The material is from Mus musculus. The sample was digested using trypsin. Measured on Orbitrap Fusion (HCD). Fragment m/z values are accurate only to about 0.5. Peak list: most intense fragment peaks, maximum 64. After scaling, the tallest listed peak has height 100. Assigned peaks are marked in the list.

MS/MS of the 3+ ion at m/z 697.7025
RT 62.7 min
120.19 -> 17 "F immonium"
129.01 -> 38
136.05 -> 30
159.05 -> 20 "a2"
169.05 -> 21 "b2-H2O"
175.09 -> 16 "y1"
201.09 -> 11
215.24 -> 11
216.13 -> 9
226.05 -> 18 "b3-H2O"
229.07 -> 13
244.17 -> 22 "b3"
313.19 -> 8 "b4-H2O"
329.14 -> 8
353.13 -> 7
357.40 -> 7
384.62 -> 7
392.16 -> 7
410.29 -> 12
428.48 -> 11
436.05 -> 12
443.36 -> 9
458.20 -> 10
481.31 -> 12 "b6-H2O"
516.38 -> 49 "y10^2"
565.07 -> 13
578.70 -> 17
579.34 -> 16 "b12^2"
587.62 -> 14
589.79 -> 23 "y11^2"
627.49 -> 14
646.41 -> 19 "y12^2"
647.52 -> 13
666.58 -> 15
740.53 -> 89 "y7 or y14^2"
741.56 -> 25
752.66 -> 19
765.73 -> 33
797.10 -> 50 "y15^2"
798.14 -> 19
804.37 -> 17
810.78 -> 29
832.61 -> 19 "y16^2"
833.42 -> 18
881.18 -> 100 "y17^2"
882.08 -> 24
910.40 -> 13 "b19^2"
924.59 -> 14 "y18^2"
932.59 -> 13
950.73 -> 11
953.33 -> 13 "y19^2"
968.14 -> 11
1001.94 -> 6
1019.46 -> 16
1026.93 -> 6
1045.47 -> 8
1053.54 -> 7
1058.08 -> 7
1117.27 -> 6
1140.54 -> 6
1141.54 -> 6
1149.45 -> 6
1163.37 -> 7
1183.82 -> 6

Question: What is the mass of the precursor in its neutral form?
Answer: Neutral mass = 3 × (m/z − 1.00728) = 2090.086 Da.

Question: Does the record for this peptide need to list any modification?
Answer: Negative.

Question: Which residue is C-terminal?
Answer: Arginine, written R.

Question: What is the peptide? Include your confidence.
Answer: EGGSPALSTLFPPPRAPGSPR
P(correct): 99%

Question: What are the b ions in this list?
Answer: b3, b12 and b19.

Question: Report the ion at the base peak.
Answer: The peak at m/z 881.18 is y17^2: the last 17 residues (PALSTLFPPPRAPGSPR), charge 2+.

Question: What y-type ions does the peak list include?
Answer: y1, y10, y11, y12, y15, y16, y17, y18 and y19.